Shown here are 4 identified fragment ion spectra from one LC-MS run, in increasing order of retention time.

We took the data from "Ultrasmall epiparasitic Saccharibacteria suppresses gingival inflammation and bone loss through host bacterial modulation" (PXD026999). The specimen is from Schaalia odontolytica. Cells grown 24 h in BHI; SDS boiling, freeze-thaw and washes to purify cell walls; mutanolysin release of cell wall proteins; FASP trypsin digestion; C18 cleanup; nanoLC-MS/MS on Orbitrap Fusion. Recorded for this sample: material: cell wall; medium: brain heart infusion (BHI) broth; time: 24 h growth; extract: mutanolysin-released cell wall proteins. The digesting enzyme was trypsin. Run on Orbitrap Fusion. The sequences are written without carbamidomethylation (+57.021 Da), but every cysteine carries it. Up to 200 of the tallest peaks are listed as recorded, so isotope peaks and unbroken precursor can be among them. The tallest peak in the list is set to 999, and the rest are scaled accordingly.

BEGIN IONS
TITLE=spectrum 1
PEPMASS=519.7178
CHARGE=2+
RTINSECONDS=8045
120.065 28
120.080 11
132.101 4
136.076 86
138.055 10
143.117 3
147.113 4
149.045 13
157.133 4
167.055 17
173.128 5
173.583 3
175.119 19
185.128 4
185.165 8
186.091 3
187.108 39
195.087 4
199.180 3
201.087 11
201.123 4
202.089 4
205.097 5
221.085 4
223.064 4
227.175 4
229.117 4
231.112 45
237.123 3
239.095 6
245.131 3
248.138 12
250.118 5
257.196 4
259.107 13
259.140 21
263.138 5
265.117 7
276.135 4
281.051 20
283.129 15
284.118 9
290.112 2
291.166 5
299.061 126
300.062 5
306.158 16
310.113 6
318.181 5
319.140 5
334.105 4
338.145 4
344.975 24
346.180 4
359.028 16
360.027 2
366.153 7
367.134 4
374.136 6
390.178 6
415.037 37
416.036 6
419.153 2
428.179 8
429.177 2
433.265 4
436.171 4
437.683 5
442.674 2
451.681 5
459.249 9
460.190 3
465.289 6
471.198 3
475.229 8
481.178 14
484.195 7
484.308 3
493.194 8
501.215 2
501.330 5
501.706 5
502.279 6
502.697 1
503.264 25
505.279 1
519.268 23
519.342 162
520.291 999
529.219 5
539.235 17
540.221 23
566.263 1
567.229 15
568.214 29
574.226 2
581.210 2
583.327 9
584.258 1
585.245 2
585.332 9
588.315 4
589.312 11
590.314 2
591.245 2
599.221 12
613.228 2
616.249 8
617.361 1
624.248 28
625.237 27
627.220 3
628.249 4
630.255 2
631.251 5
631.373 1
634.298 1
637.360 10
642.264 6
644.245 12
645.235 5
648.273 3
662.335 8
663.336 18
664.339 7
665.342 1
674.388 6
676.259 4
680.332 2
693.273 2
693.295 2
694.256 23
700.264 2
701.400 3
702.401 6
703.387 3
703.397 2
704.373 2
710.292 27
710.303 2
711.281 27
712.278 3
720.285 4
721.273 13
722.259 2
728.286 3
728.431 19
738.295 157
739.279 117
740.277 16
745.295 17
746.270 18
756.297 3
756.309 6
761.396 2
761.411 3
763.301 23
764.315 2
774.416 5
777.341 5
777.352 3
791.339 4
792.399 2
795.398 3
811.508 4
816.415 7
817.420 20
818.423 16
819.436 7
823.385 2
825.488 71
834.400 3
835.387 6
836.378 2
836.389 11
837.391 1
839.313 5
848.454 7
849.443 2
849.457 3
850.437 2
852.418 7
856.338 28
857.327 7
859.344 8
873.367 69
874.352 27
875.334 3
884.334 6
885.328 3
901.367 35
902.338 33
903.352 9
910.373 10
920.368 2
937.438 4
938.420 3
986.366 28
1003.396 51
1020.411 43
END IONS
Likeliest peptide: QFDGHGNYT
Reliability: 99%
Precursor error: +0.7 ppm
Bonds covered: 7 of 8
Organism: Schaalia odontolytica
Fragment matches: 738.295 [b7-H2O], 739.279 [b7-NH3], 136.076 [Imm-Y], 901.367 [b8-H2O], 902.338 [b8-NH3], 568.214 [b5-NH3], 120.065 [y1], 624.248 [b6-H2O], 625.237 [b6-NH3], 763.301 [y7], 746.270 [y7-NH3], 745.295 [y7-H2O], 740.277 [b7-NH3 iso1], 567.229 [b5-H2O], 283.129 [y2], 259.107 [b2-NH3], 248.138 [a2], 120.080 [Imm-F], 910.373 [y8], 284.118 [b5-H2O++], 265.117 [y2-H2O], 366.153 [int. GHGN], 374.136 [b3-NH3], 310.113 [int. DGH], 756.309 [b7], 642.264 [b6], 451.681 [b8-NH3++], 631.251 [y6-NH3], 367.134 [int. DGHG], 276.135 [b2], 460.190 [b8++], 648.273 [y6], 585.245 [b5], 574.226 [y5-NH3]

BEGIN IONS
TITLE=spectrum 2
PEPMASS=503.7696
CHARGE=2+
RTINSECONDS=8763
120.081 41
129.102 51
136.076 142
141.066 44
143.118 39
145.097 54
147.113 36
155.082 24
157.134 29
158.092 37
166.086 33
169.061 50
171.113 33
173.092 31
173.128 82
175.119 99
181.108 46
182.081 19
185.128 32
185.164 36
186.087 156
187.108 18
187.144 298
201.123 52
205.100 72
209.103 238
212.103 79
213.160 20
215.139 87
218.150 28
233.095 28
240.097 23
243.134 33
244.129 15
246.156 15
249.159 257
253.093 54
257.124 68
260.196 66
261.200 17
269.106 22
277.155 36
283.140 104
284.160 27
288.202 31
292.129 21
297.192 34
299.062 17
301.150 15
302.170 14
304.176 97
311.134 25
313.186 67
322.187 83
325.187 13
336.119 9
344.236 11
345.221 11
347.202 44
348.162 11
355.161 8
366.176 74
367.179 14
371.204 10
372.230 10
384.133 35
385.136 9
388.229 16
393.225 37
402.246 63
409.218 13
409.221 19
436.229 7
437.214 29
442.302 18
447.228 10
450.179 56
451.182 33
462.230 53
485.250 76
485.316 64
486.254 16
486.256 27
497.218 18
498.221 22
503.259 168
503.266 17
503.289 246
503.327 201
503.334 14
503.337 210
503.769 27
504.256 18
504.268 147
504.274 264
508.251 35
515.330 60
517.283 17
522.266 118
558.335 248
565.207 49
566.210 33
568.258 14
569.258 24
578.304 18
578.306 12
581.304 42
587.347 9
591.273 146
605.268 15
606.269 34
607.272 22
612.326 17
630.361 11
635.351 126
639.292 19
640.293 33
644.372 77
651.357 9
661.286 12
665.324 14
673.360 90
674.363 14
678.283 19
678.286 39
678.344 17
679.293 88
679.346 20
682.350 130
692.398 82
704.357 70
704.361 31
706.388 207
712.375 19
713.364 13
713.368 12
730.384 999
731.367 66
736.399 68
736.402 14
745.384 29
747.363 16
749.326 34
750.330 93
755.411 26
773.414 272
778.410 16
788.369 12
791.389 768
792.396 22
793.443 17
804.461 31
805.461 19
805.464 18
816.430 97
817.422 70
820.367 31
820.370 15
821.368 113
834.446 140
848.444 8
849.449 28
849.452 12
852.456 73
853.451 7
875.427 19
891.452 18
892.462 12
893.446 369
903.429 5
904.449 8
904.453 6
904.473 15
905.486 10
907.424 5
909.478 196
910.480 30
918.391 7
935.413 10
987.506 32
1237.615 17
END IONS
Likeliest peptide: TLSIEDATR via the M+1 peak
Reliability: 90%
Bonds covered: 7 of 8
Fragment matches: 791.389 [y7], 187.144 [a2], 591.273 [y5], 175.119 [y1], 215.139 [b2], 704.357 [y6], 462.230 [y4], 347.202 [y3], 158.092 [y1-NH3], 284.160 [b3-H2O], 792.396 [y7 iso1], 503.266 [p++], 904.473 [y8], 302.170 [b3]
Probable co-eluting peptide: PGGLTATAYR (2+, m/z 503.77): 155.082 [b2], 212.103 [b3], 325.187 [b4], 409.218 [y3], 581.304 [y5], 682.350 [y6], 852.456 [y8], 909.478 [y9]

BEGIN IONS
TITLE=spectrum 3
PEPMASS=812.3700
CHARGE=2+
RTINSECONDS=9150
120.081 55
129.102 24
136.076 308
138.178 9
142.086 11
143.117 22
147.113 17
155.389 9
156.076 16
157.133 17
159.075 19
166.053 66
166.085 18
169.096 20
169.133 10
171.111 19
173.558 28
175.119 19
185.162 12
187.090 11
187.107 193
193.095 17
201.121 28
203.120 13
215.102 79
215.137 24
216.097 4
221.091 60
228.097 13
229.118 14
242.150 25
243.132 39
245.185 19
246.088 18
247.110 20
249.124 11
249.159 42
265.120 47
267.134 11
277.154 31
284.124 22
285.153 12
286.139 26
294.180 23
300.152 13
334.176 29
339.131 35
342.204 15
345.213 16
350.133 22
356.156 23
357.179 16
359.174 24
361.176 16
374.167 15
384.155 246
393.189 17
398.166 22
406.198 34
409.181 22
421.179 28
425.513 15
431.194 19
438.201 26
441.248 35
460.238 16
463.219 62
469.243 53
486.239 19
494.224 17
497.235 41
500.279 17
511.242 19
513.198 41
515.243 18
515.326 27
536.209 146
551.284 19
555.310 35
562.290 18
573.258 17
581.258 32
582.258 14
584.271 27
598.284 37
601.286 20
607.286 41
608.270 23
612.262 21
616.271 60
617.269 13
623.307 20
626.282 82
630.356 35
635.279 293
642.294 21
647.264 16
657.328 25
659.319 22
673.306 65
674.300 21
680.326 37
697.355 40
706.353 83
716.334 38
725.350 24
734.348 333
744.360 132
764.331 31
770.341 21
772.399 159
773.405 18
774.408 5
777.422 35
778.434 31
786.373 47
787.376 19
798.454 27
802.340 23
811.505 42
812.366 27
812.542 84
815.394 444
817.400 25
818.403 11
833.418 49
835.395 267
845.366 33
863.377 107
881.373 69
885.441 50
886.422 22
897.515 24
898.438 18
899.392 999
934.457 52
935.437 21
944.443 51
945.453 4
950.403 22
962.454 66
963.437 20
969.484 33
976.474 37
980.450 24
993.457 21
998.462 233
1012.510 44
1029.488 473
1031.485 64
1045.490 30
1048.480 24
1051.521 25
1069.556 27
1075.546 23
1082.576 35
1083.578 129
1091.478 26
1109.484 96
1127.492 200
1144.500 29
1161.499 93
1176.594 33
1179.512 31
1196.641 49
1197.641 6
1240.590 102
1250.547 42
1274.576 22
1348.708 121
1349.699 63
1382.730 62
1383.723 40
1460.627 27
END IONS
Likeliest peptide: YGYIEVPEGHDVVM[+15.9949]
Reliability: 99%
Precursor error: -2.0 ppm
Bonds covered: 11 of 13
Organism: Schaalia odontolytica
Fragment matches: 899.392 [y8], 136.076 [Imm-Y], 635.279 [int. PEGHDV], 835.395 [y8-CH4SO], 384.155 [b3], 998.462 [y9], 1127.492 [y10], 536.209 [int. PEGHD], 1240.590 [y11], 1109.484 [y10-H2O], 626.282 [b5], 881.373 [y8-H2O], 166.053 [y1], 673.306 [y6], 463.219 [int. GYIE], 221.091 [b2], 616.271 [y5], 469.243 [a4], 934.457 [y9-CH4SO], 265.120 [y2], 497.235 [b4], 697.355 [a6], 598.284 [a5], 680.326 [b12++], 406.198 [int. YIE], 1176.594 [y11-CH4SO], 334.176 [int. GYI], 201.121 [y2-CH4SO], 812.366 [p++], 980.450 [y9-H2O], 725.350 [b6], 356.156 [a3], 802.340 [y7], 608.270 [b5-H2O], 284.124 [int. PEG], 409.181 [int. GHDV], 247.110 [y2-H2O], 573.258 [b10++], 193.095 [a2], 342.204 [int. IEV], 617.269 [y5 iso1]

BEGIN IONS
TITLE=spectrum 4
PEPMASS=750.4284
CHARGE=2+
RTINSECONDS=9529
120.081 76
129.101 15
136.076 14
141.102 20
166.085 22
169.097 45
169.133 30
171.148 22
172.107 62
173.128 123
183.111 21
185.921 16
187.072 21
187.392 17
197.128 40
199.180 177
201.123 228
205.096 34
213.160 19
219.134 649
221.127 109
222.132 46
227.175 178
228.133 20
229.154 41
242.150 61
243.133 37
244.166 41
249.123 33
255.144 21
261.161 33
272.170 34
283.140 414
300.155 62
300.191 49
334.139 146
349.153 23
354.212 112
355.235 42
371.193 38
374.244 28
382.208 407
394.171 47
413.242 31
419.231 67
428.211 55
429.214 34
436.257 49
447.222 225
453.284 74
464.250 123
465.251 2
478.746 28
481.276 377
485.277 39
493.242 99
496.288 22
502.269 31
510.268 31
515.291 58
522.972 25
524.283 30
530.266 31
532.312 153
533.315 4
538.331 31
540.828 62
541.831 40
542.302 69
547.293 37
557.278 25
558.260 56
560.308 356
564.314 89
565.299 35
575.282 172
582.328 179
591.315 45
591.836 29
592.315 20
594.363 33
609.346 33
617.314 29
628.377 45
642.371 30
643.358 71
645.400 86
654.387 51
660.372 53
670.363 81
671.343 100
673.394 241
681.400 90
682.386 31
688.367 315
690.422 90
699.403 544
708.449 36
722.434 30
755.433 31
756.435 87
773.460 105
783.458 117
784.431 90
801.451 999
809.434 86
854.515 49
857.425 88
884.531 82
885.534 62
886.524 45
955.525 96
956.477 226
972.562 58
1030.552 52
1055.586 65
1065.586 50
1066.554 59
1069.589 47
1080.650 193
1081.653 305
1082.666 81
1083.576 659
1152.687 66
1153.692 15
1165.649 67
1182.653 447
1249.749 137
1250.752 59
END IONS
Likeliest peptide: ILFGELQPGQVVTV
Reliability: 99%
Precursor error: +1.8 ppm
Bonds covered: 10 of 13
Fragment matches: 801.451 [b7], 1083.576 [b10], 219.134 [y2], 699.403 [y7], 1182.653 [b11], 283.140 [int. QPG], 382.208 [int. PGQV], 481.276 [int. PGQVV], 560.308 [b5], 673.394 [b6], 201.123 [y2-H2O], 447.222 [int. LFGE], 582.328 [int. PGQVVT], 227.175 [b2], 199.180 [a2], 532.312 [a5], 334.139 [int. FGE], 773.460 [a7], 955.525 [b9], 784.431 [b7-NH3], 681.400 [y7-H2O], 645.400 [a6], 120.081 [Imm-F], 542.302 [b5-H2O], 1055.586 [a10], 300.155 [int. GEL], 242.150 [int. LQ], 1066.554 [b10-NH3], 428.211 [int. GELQ], 300.191 [y3-H2O], 1069.589 [y10], 371.193 [int. ELQ], 243.133 [int. EL], 205.096 [int. FG], 261.161 [int. LF], 374.244 [b3], 187.072 [int. GE], 228.133 [int. QV], 533.315 [a5 iso1]